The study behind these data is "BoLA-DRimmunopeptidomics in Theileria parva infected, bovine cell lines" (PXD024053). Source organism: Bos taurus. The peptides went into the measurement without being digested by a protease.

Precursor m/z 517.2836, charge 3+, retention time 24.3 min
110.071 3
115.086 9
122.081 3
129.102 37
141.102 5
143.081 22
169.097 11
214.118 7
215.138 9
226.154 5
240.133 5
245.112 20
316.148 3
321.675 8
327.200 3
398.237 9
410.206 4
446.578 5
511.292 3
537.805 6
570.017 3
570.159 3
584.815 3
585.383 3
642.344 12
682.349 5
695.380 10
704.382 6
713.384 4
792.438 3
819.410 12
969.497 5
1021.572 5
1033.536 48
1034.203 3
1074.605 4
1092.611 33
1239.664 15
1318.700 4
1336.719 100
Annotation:
115.086 a2
141.102 internal-AP-CO
143.081 b2
169.097 internal-AP
214.118 b3
240.133 internal-AAP
245.112 y2
316.148 y3
321.675 y6++
327.200 internal-PTK
398.237 internal-APTK
584.815 y12++
642.344 y6
704.382 y15++
713.384 y7
969.497 y10
1239.664 y13
1318.700 y14-H2O
1336.719 y14
Top candidate: AAAPAAKGAQAPTKAPE
Confidence in the match: 0.99
Modified residues: none
Chemical formula: C67H112N20O22
Precursor error: +1.9 ppm
Explained intensity: 55%
Backbone bonds with an ion: 9 of 16
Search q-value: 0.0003
Protein: Large ribosomal subunit protein eL29 (RPL29, Q58DW3)
Position in protein: 136-152
Measured neutral mass: 1548.829 Da
Order not fixed by the main ion series: A6-K7, G8-Q10, P12-K14, P16-E17